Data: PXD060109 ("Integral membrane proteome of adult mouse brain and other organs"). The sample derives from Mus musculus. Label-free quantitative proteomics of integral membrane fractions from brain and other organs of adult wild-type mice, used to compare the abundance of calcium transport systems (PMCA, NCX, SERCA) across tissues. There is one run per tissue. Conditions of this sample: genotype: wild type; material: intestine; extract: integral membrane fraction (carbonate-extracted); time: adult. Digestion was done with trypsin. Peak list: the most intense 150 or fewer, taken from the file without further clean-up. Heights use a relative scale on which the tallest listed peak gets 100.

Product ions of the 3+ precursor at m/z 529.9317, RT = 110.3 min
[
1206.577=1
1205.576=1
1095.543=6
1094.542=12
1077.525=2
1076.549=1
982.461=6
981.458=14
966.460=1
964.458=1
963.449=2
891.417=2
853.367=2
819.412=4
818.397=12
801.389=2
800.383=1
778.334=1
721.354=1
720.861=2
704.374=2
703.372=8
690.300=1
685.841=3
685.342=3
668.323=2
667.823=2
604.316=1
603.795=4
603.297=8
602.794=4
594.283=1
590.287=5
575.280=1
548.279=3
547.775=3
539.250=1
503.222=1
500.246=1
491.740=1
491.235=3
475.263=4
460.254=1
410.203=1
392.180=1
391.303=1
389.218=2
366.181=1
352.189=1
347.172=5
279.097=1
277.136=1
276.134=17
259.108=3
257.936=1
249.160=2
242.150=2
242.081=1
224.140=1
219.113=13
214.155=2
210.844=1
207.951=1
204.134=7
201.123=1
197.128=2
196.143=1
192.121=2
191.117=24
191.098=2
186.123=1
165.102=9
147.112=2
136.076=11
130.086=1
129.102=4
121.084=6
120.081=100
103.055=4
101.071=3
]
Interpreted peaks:
147.112 y(1)
204.134 y(2)
475.263 y(4)
590.287 y(5)
703.372 y(6)
352.189 y(6)++
818.397 y(7)
981.458 y(8)
491.235 y(8)++
1094.542 y(9)
547.775 y(9)++
685.342 y(11)++
720.861 y(12)++
219.113 b(2)
366.181 b(3)
129.102 y(1)-H2O
130.086 y(1)-NH3
186.123 y(2)-H2O
800.383 y(7)-H2O
963.449 y(8)-H2O
1077.525 y(9)-NH3
1205.576 y(10)-NH3
602.794 y(10)-H2O++
603.297 y(10)-NH3++
191.117 a(2)
214.155 internal-QL-CO
242.150 internal-QL
276.134 internal-FQ
279.097 internal-YD
347.172 internal-AFQ
389.218 internal-FQL
392.180 internal-LYD
460.254 internal-AFQL
500.246 internal-DLDR
101.071 immonium Q
120.081 immonium F
136.076 immonium Y
121.084 immonium F M+1
192.121 a(2) M+1
277.136 internal-FQ M+1
491.740 y(8)++ M+1
548.279 y(9)++ M+1
603.795 y(10)-NH3++ M+1
685.841 y(11)++ M+1
704.374 y(6) M+1
964.458 y(8)-H2O M+1
982.461 y(8) M+1
1095.543 y(9) M+1
1206.577 y(10)-NH3 M+1
Peptide: FAFQLYDLDRDGK
Probability: 99%
Molecular formula: C73H106N18O22 | Intensity explained: 86% | Bond coverage: 11 of 12 | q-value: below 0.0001 | Protein's organism: Mus musculus | Neutral mass: 1586.773 Da | Order not fixed by the main ion series: R10-D11